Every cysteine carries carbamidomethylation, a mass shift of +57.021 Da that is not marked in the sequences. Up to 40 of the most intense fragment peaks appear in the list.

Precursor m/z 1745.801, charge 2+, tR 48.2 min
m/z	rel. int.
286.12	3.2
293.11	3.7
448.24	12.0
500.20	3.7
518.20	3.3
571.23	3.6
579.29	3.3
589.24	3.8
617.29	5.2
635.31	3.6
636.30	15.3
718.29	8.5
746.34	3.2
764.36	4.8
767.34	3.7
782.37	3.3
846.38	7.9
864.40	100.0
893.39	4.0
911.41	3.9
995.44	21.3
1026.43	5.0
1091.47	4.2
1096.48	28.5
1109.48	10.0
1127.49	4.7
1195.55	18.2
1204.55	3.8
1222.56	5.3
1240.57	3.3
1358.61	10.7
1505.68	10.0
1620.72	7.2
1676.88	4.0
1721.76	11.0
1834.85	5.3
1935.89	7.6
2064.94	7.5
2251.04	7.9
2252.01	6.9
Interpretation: LGATYEFEDTLWETLTDFYVTMPMGMTAEK [firm]
Elemental formula: C158H232N32O51S3
Intensity explained: 84%
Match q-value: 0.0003
From protein: Acetyl-CoA C-acetyltransferase (M513_10372, A0A085NEL3)
Location: 138-167
Taxon: Trichuris suis
Observed mass: 3489.587 Da
Annotated peaks:
y4: 448.24
y6: 636.30
y7: 767.34
y8: 864.40
y9: 995.44
y10: 1096.48
y11: 1195.55
y12: 1358.61
y13: 1505.68
y14: 1620.72
y15: 1721.76
y16: 1834.85
y17: 1935.89
y18: 2064.94
b6: 635.31
b7: 782.37
b8: 911.41
b9: 1026.43
b10: 1127.49
b11: 1240.57
y8-H2O: 846.38
b6-H2O: 617.29
b7-H2O: 764.36
b10-H2O: 1109.48
b11-H2O: 1222.56
int. PMG: 286.12
int. YE: 293.11

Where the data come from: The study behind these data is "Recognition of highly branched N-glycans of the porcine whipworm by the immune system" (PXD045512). The sample analysed here came from Trichuris suis. Protease used: trypsin. Instrument: Q Exactive.